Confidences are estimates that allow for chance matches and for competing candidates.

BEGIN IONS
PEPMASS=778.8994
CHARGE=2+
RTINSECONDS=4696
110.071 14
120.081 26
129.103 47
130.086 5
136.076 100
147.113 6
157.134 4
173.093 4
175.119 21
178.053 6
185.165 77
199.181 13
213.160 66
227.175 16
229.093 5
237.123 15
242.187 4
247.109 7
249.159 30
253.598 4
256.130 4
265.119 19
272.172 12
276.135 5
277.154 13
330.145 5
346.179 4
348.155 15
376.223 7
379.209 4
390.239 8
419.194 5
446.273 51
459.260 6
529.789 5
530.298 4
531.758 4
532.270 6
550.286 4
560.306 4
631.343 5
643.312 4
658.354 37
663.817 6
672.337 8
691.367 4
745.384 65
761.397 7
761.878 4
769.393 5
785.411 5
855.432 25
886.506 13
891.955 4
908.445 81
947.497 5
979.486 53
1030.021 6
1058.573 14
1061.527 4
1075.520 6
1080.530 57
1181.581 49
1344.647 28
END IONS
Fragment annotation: 175.119 y1 +R | 446.273 y4 +GTL | 658.354 y6 +PD | 745.384 y7 +S | 908.445 y8 +Y | 979.486 y9 +A | 1080.530 y10 +T | 1181.581 y11 +T | 1344.647 y12 +Y | 213.160 b2 +LV | 376.223 b3 +Y | 663.817 y12-18^2 | 459.260 b4-18 | 560.306 b5-18 | 631.343 b6-18 | 185.165 a2 | 173.093 int TA | 237.123 int YT-28 | 247.109 int YT-18 | 265.119 int YT | 330.145 int YSP-18 | 348.155 int YSP | 419.194 int AYSP | 136.076 Y immonium
Potential peptides:
* LVYTTAYSPDGTLR | very strong, 99%
Modifications: none
Chemical formula: C70H109N17O23
Calculated mass: 1555.7882 Da
Error: -2.6 ppm
Intensity explained: 68%
Backbone bonds with an ion: 9 of 13
Protein match: Anoctamin (NEMVEDRAFT_v1g30680, A7RKU9)
Protein positions: 688-701
Protein's organism: Nematostella vectensis
Observed mass: 1555.784 Da
Order taken from the database: L1-V2, P9-D10, G11-L13

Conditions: The biological material was derived from Nematostella vectensis. For digestion, trypsin was used. Spectra were recorded on Q Exactive using HCD fragmentation.